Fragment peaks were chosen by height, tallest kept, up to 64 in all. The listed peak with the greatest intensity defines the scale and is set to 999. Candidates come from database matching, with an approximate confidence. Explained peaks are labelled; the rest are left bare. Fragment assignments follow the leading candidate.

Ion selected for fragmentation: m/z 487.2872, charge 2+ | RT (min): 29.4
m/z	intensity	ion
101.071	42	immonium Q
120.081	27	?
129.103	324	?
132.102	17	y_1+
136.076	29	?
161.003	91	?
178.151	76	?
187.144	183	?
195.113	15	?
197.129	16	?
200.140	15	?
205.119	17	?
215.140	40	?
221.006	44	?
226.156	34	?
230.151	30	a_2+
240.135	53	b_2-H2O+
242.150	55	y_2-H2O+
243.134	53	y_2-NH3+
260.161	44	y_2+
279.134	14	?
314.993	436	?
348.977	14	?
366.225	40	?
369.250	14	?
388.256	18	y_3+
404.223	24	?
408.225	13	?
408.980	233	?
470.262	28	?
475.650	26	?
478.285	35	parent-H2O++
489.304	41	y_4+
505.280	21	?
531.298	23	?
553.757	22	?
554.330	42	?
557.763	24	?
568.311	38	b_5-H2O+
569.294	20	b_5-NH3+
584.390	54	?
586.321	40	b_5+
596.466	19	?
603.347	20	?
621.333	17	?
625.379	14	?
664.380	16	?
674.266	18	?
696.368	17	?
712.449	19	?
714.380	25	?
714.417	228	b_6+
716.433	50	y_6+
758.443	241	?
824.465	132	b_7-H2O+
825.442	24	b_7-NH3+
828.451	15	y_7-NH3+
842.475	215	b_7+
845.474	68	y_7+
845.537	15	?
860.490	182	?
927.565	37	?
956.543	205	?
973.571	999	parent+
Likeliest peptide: KENLTKQI (0.98)
Precursor mass error: -0.6 ppm
Explained intensity: 44%
Bond coverage: 6 of 7
Protein: Centromere protein F (CENPF, P49454)
Residues: 2212-2219
Neutral mass: 972.560 Da

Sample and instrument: Sample species: Homo sapiens. Sample conditions: strain: ECN90 beta-cell line; material: pancreatic beta cells; treatment: interferon-alpha; fraction: even HPLC fractions pool. Was there a digestion step? No, the peptides were measured without protease treatment. Data were collected on Q Exactive HF.